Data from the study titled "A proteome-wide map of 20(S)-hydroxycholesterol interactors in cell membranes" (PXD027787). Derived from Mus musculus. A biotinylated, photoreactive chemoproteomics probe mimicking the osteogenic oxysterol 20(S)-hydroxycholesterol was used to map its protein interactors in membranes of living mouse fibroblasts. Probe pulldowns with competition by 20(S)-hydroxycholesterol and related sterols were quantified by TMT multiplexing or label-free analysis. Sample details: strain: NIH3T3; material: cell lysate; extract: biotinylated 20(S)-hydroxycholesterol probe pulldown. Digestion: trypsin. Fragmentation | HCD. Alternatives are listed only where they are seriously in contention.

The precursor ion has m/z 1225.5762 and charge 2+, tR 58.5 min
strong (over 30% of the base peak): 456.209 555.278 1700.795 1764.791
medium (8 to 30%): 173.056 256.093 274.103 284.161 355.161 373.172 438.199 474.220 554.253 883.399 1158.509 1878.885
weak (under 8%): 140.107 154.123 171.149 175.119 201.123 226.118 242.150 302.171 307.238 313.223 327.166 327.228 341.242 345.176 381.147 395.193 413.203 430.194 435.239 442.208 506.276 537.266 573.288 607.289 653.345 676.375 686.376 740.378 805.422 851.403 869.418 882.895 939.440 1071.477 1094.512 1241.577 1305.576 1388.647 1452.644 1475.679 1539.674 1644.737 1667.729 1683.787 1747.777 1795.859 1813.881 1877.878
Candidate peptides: {"(carb)-ETVTVLPGASFFSSDESFAM(ox)IR": "90%"}
PTMs: carbamylation on the N-terminus and oxidation on M20; Elemental formula: C108H164N26O37S; Monoisotopic mass: 2449.1471 Da; Precursor mass error: -3.8 ppm; Explained intensity: 87%; Cleavages seen: 18 of 21; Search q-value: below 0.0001; Order taken from the database: G8-A9, S14-D15, M20-I21
Interpreted peaks: 173.056: b1, 175.119: y1, 201.123: internal-TV, 226.118: internal-PGA, 256.093: b2-H2O, 274.103: b2, 284.161: internal-TVT-H2O, 302.171: internal-TVT, 345.176: a3, 355.161: b3-H2O, 373.172: b3, 435.239: y3, 456.209: b4-H2O, 474.220: b4, 506.276: y4, 555.278: b5-H2O, 573.288: b5, 607.289: internal-PGASFF, 653.345: y5, 676.375: y6-CH4SO, 686.376: b6, 740.378: y6, 805.422: y7-CH4SO, 851.403: y7-H2O, 869.418: y7, 882.895: y16²⁺, 883.399: y16²⁺ isotope, 939.440: y17²⁺, 1071.477: y9, 1094.512: y10-CH4SO, 1158.509: y10, 1241.577: y11-CH4SO, 1305.576: y11, 1388.647: y12-CH4SO, 1452.644: y12, 1475.679: y13-CH4SO, 1539.674: y13, 1667.729: y15, 1700.795: y16-CH4SO, 1747.777: y16-NH3, 1764.791: y16, 1813.881: y17-CH4SO, 1877.878: y17, 1878.885: y17 isotope